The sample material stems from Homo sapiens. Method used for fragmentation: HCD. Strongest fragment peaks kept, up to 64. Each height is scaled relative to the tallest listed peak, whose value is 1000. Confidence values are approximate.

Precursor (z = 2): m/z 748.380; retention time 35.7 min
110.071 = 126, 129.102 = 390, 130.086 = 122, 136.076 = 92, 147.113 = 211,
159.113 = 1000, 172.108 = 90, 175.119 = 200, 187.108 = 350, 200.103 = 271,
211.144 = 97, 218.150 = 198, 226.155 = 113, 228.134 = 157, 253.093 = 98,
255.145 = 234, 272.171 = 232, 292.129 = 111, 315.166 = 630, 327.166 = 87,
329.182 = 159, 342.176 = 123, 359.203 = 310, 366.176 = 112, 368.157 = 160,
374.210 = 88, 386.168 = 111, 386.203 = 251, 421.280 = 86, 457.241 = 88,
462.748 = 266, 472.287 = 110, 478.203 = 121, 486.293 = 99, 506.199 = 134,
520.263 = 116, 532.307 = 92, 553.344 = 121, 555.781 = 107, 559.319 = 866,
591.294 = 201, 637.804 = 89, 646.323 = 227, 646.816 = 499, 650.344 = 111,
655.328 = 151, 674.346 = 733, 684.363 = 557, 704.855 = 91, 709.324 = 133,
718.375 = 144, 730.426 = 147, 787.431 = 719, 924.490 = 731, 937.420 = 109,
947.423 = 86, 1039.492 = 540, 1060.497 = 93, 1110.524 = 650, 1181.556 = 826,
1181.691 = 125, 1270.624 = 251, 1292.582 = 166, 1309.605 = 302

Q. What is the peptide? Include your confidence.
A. {"SVQAADHLDSISPR": "high"}

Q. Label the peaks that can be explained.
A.
ion	m/z
imm(H)	110.071
a2	159.113
QA-CO internal	172.108
y1	175.119
b2	187.108
QA internal	200.103
VQ internal	228.134
DH internal	253.093
y2-NH3	255.145
y2	272.171
b3	315.166
y3-NH3	342.176
y3	359.203
DHL internal	366.176
QAAD internal	386.168
b4	386.203
b5	457.241
y8++	462.748
y4	472.287
y9++	520.263
y10++	555.781
y5	559.319
y11++	591.294
y12-H2O++	646.323
y12-NH3++	646.816
y12++	655.328
y6	674.346
y13++	704.855
b7	709.324
y7	787.431
y8	924.490

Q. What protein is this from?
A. Uncharacterized protein FLJ45252 (Q6ZSR9), residues 235 to 248.

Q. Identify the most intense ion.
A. m/z 159.113 corresponds to a2, i.e. the first 2 residues (SV), charge 1+, minus CO.

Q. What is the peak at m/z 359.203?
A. The peak at m/z 359.203 is y3: the last 3 residues (SPR), charge 1+.